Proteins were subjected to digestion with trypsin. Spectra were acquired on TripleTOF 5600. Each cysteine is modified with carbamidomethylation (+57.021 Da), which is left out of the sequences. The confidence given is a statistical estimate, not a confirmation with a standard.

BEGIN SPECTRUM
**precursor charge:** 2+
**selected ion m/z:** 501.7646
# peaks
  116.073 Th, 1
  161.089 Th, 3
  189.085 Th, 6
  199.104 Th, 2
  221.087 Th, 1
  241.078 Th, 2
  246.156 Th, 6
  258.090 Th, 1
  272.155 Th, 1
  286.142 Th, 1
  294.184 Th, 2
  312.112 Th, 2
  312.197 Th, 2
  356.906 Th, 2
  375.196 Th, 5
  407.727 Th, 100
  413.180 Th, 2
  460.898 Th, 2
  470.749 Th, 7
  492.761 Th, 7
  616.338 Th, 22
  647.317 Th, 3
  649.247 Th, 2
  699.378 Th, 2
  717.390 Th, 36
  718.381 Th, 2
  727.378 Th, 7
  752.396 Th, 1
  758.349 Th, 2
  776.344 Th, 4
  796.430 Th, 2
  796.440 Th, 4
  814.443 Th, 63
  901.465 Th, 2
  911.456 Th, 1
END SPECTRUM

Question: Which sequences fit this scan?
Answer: TSPTLQEAR [confident]

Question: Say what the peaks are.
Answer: 246.156 = y2; 375.196 = y3; 616.338 = y5; 717.390 = y6; 814.443 = y7; 407.727 = y7^2; 901.465 = y8; 189.085 = b2; 286.142 = b3; 699.378 = y6-18; 796.430 = y7-18; 161.089 = a2; 492.761 = precursor-18^2

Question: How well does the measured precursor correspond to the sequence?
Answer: The computed m/z is 501.7644; the error is therefore +0.5 ppm.

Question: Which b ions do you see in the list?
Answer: b2 and b3.

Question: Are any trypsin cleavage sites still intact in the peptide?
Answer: No site was missed.

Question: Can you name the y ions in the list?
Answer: y2, y3, y5, y6, y7 and y8.